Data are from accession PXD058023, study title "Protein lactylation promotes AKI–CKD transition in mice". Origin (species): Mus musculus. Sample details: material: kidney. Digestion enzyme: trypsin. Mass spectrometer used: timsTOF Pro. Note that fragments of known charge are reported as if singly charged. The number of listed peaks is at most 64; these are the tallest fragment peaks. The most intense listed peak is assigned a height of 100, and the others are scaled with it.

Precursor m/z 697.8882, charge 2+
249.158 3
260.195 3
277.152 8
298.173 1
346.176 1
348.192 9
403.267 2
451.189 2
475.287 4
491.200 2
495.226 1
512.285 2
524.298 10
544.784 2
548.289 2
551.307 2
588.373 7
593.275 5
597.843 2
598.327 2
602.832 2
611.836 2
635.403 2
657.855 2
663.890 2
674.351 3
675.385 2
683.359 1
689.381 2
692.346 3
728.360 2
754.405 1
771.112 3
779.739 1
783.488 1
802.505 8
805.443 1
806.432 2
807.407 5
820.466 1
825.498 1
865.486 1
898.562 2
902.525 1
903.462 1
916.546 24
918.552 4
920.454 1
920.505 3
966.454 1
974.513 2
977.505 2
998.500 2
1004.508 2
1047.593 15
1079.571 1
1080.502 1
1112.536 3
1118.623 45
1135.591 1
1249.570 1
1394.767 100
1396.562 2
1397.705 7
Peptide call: YLAMNK(hib)LTNIK
Chance of being right: 0.90
Next best: nothing close
Elemental formula: C63H107N15O18S
Calculated mass: 1393.7639 Da
Error: -1.5 ppm
Matched intensity: 75%
Bond coverage: 7 of 10
Species: Mus musculus
Order not fixed by the main ion series: Y1-L2, T8-N9, I10-K11
Assignments: 260.195 = y2, 475.287 = y4, 588.373 = y5, 802.505 = y6, 916.546 = y7, 1047.593 = y8, 524.298 = y8++, 1118.623 = y9, 277.152 = b2, 348.192 = b3, 593.275 = b5, 807.407 = b6, 1135.591 = b9, 551.307 = y9-NH3++, 903.462 = b7-NH3, 1004.508 = b8-NH3, 249.158 = a2, 689.381 = p-NH3++, 1394.767 = p